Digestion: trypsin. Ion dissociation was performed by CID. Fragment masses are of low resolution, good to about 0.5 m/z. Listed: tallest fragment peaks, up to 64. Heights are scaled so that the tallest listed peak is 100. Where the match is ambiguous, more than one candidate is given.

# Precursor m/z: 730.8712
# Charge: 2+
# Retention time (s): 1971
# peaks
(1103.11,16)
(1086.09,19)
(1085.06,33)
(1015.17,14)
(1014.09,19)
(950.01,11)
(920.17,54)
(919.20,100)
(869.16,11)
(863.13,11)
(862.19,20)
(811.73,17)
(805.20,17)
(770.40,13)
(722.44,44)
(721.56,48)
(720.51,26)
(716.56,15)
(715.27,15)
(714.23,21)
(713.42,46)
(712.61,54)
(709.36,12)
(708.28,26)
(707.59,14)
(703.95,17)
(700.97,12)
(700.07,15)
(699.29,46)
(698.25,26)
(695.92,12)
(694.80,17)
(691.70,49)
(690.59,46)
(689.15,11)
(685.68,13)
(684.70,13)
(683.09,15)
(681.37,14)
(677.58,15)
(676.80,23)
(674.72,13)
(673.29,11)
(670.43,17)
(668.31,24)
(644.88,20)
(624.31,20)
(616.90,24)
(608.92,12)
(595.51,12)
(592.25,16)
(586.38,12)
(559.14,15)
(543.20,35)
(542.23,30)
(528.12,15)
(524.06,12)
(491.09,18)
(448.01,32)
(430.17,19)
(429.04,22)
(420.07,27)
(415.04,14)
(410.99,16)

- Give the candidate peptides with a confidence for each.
  EVEAIGGNVTASASR, 99%

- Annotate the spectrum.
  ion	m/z
y10	919.20
y10 isotope	920.17
prec-H2O++	721.56
b5	542.23
y4	420.07
y13++	616.90
b4	429.04
y9	862.19
y5	491.09
y8	805.20
b4-H2O	410.99
y6	592.25
b8	770.40
b5-H2O	524.06
y9 isotope	863.13
b9	869.16

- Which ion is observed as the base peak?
  m/z: 919.20 | Ion: y10 | Description: the last 10 residues (GGNVTASASR), charge 1+

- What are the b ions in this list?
  b4, b5, b8 and b9.

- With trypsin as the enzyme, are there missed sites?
  None were missed.

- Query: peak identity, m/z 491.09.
  m/z 491.09 is labelled y5, which refers to the last 5 residues (ASASR), charge 1+.